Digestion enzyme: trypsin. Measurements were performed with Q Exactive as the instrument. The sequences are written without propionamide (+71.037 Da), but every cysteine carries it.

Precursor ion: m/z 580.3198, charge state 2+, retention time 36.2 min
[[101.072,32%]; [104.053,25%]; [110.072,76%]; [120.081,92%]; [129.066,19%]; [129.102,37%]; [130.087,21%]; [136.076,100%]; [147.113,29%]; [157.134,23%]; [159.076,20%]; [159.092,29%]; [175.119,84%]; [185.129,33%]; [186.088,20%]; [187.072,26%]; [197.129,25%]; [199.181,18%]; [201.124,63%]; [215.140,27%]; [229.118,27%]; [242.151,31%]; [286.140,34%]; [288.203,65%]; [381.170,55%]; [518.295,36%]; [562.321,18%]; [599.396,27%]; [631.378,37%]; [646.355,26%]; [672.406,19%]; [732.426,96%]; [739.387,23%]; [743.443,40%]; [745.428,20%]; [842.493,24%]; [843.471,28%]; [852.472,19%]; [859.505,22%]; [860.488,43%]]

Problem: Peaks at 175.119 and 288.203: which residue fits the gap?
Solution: Spacing 113.084 -> leucine or isoleucine (L/I), residue mass 113.084.

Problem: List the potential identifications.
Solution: ADLQTLTELR
ID confidence: confident, 99%

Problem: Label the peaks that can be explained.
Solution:
101.072 Q immonium
159.076 a2+
175.119 y1+
187.072 b2+
288.203 y2+
518.295 y4+
631.378 y5+
732.426 y6+
860.488 y7+

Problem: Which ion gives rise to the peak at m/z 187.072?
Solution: Identity of m/z 187.072: b2+ - the first 2 residues (AD), charge 1+.

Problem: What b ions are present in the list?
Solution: b2.